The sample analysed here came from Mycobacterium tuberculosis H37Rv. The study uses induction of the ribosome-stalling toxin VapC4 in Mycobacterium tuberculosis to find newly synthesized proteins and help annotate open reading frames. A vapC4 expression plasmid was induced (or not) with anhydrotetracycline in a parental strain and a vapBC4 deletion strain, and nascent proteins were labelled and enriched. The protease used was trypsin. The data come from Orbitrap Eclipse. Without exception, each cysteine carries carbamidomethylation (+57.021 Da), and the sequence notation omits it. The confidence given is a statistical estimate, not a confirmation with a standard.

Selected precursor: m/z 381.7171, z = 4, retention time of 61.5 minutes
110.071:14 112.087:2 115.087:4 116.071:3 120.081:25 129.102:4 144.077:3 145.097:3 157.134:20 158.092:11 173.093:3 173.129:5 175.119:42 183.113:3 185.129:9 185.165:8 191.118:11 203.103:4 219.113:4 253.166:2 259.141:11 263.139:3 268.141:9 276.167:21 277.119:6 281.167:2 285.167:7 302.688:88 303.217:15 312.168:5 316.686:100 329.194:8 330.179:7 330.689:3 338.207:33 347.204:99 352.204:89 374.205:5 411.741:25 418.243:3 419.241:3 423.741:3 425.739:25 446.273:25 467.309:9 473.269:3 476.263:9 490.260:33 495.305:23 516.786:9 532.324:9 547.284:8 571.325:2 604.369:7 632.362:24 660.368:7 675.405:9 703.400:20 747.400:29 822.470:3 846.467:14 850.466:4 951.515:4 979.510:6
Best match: AGRPLHAFEVVATR, secure, 99%
Modifications: none | Formula: C68H110N22O18 | Calculated monoisotopic mass: 1522.8368 Da | Matched intensity: 66% | Bonds covered: 10 of 13 | Source protein: Uncharacterized protein Rv2895c (Rv2895c, P9WL31)
Ions assigned: 110.071 -> Imm-H, 112.087 -> Imm-R-NH3, 120.081 -> Imm-F, 145.097 -> int. AT-CO, 158.092 -> y1-NH3, 173.093 -> int. AT, 175.119 -> y1, 191.118 -> int. AF-CO, 219.113 -> int. AF, 259.141 -> y2-NH3, 268.141 -> b3-NH3, 276.167 -> y2, 277.119 -> int. FE, 285.167 -> b3, 316.686 -> b6++, 329.194 -> y3-H2O, 330.179 -> y3-NH3, 347.204 -> y3, 352.204 -> b7++, 419.241 -> int. PLHA, 425.739 -> b8++, 446.273 -> y4, 467.309 -> a5, 490.260 -> b9++, 495.305 -> b5, 604.369 -> a6, 632.362 -> b6, 675.405 -> a7, 703.400 -> b7, 822.470 -> a8, 850.466 -> b8, 951.515 -> a9, 979.510 -> b9
Further peaks fit a co-eluting peptide: LAIVSIEDKR, 3+, precursor 381.90. Ions: 185.129 -> b2, 303.217 -> y2, 418.243 -> y3, 547.284 -> y4, 660.368 -> y5, 747.400 -> y6, 846.467 -> y7